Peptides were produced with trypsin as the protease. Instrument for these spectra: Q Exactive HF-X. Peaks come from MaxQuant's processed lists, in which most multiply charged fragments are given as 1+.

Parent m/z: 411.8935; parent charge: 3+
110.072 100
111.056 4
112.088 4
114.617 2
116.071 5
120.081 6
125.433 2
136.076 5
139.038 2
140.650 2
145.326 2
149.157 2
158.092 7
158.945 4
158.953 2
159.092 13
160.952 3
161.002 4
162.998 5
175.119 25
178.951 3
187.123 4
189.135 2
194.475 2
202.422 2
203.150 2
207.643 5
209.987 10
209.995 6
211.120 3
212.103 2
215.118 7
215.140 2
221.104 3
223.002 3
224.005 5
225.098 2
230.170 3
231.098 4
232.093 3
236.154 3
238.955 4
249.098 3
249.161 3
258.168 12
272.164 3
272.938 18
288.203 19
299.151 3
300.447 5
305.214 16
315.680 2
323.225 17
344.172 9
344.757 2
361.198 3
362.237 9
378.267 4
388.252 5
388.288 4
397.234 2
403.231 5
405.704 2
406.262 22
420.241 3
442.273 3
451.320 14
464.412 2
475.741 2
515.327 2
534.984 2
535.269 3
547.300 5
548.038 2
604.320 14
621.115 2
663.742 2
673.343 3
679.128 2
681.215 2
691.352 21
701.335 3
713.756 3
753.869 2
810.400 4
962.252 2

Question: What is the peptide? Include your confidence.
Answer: [TMTpro]-THSGSVWR, almost certain

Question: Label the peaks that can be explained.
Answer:
imm(H) 110.072
imm(R-NH3) 112.088
y1-NH3 158.092
imm(W) 159.092
y1 175.119
int(HS) 225.098
int(SGS) 232.093
b2²⁺ 272.164
whole tag 305.214
b3²⁺ 315.680
y2-NH3 344.172
y2 361.198
a1 378.267
y7-H2O²⁺ 405.704
b1 406.262
a2 515.327
y4 547.300
y5 604.320
y6-H2O 673.343
y6 691.352
y7-H2O 810.400

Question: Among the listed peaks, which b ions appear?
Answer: b1, b2 and b3.

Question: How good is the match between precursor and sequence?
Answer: Theoretical m/z 411.8935; mass error 0.0 ppm.

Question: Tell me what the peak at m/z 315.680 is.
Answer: The peak at m/z 315.680 is assigned to b3²⁺, which represents the first 3 residues (THS), charge 2+.

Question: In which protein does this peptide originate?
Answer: Nucleoporin SEH1 (SEH1L, Q96EE3), residues 55 to 62.